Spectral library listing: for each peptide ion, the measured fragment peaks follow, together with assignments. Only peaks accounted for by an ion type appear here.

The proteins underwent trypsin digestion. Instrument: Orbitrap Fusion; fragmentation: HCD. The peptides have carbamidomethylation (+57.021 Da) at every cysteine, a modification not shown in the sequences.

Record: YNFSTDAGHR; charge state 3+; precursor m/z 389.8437
110.071, int 0.117 = imm(H)
120.081, int 0.377 = imm(F)
136.076, int 1.000 = imm(Y)
158.092, int 0.055 = y1-NH3
175.119, int 0.371 = y1
185.103, int 0.040 = y3(2+)
220.621, int 0.068 = y4(2+)
261.087, int 0.058 = b2-NH3
278.113, int 0.100 = b2
312.177, int 0.047 = y2
369.199, int 0.152 = y3
440.236, int 0.251 = y4
555.262, int 0.136 = y5
656.309, int 0.103 = y6
743.341, int 0.153 = y7
Conf.: 0.99

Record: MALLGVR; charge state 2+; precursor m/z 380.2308
86.096, int 0.997 = imm(L/I)
104.053, int 0.779 = imm(M)
157.133, int 0.160 = internal-AL-CO
158.092, int 0.172 = y1-NH3
171.113, int 0.038 = internal-LG
175.090, int 1.000 = a2
175.119, int 0.662 = y1
185.128, int 0.130 = internal-AL
199.180, int 0.180 = internal-LL-CO
203.085, int 0.765 = b2
227.175, int 0.072 = internal-LL
257.161, int 0.079 = y2-NH3
274.187, int 0.049 = y2
314.182, int 0.146 = y3-NH3
316.169, int 0.178 = b3
331.209, int 0.678 = y3
427.266, int 0.089 = y4-NH3
444.292, int 0.818 = y4
540.351, int 0.038 = y5-NH3
557.376, int 0.963 = y5
628.413, int 0.782 = y6
Conf.: 0.99

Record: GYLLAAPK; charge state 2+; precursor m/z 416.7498
129.102, int 0.292 = y1-H2O
130.086, int 0.064 = y1-NH3
136.076, int 0.811 = imm(Y)
147.113, int 0.154 = y1
193.097, int 1.000 = a2
221.092, int 0.235 = b2
226.155, int 0.095 = y2-H2O
244.165, int 0.754 = y2
298.212, int 0.098 = internal-LLA
315.202, int 0.148 = y3
334.176, int 0.091 = b3
386.239, int 0.190 = y4
499.323, int 0.251 = y5
612.407, int 0.260 = y6
Conf.: 0.99

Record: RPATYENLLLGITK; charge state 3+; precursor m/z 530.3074
136.075, int 0.503 = imm(Y)
147.112, int 0.271 = y1
199.180, int 0.141 = internal-LL-CO
200.139, int 0.119 = internal-NL-CO
201.123, int 0.090 = y4-NH3(2+)
215.139, int 0.076 = internal-IT
226.082, int 0.090 = internal-EN-H2O
227.175, int 0.108 = internal-LL
228.134, int 0.078 = internal-NL
230.150, int 0.122 = y2-H2O
244.092, int 0.084 = internal-EN
248.160, int 0.592 = y2
284.196, int 0.141 = internal-LLG
293.113, int 0.075 = internal-YE
359.679, int 0.111 = b6(2+)
361.244, int 0.096 = y3
385.244, int 0.093 = internal-LGIT
408.235, int 0.105 = b4-H2O
416.700, int 0.236 = b7(2+)
418.265, int 0.788 = y4
426.245, int 0.422 = b4
473.242, int 0.131 = b8(2+)
589.308, int 0.469 = b5
644.433, int 1.000 = y6
718.351, int 0.335 = b6
757.516, int 0.135 = y7
832.393, int 0.932 = b7
871.559, int 0.144 = y8
872.562, int 0.152 = y8 isotope
917.481, int 0.075 = a8
918.481, int 0.085 = a8 isotope
928.452, int 0.085 = b8-NH3
945.475, int 0.372 = b8
1058.561, int 0.075 = b9
Conf.: 0.99

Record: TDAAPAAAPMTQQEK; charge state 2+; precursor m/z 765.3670
141.102, int 0.119 = internal-AP-CO
143.081, int 0.023 = internal-AA
147.113, int 0.023 = y1
169.097, int 0.202 = internal-AP
187.071, int 0.015 = internal-DA
189.087, int 0.036 = a2
217.082, int 0.444 = b2
240.097, int 0.016 = internal-QE-H2O
240.134, int 0.357 = internal-AAP
258.108, int 0.041 = internal-QE
258.145, int 0.015 = y2-H2O
260.124, int 0.024 = a3
270.108, int 0.053 = b3-H2O
276.155, int 0.016 = y2
288.119, int 1.000 = b3
311.171, int 0.316 = internal-AAPA
331.161, int 0.069 = a4
341.145, int 0.044 = b4-H2O
359.156, int 0.175 = b4
386.203, int 0.018 = y3-H2O
387.185, int 0.018 = y3-NH3
404.213, int 0.030 = y3
431.209, int 0.020 = y7(2+)
438.198, int 0.021 = b5-H2O
456.208, int 0.051 = b5
458.210, int 0.023 = internal-PMTQ
509.235, int 0.027 = b6-H2O
527.246, int 0.044 = b6
532.272, int 0.031 = y4
580.273, int 0.027 = b7-H2O
586.291, int 0.075 = y11(2+)
598.282, int 0.034 = b7
633.319, int 0.067 = y5
651.308, int 0.018 = b8-H2O
669.320, int 0.018 = b8
715.307, int 0.023 = internal-PMTQQE
861.412, int 0.511 = y7
932.448, int 0.165 = y8
933.452, int 0.179 = y8 isotope
1003.485, int 0.126 = y9
1004.488, int 0.157 = y9 isotope
1074.521, int 0.072 = y10
1075.526, int 0.088 = y10 isotope
1154.559, int 0.021 = y11-NH3
1171.574, int 0.322 = y11
1172.577, int 0.436 = y11 isotope
1173.580, int 0.470 = y11 2nd isotope
Conf.: 0.99

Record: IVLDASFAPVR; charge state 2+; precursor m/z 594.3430
120.081, int 0.282 = imm(F)
175.119, int 0.146 = y1
185.165, int 1.000 = a2
197.128, int 0.101 = internal-PV
201.123, int 0.114 = internal-LD-CO
213.160, int 0.782 = b2
229.118, int 0.154 = internal-LD
300.155, int 0.104 = internal-LDA
326.244, int 0.054 = b3
371.240, int 0.130 = y3
399.224, int 0.055 = internal-VLDA
442.276, int 0.145 = y4
589.345, int 0.149 = y5
676.376, int 0.277 = y6
747.415, int 0.275 = y7
862.441, int 0.370 = y8
975.524, int 0.644 = y9
1074.591, int 0.051 = y10
1075.596, int 0.061 = y10 isotope
Conf.: 0.99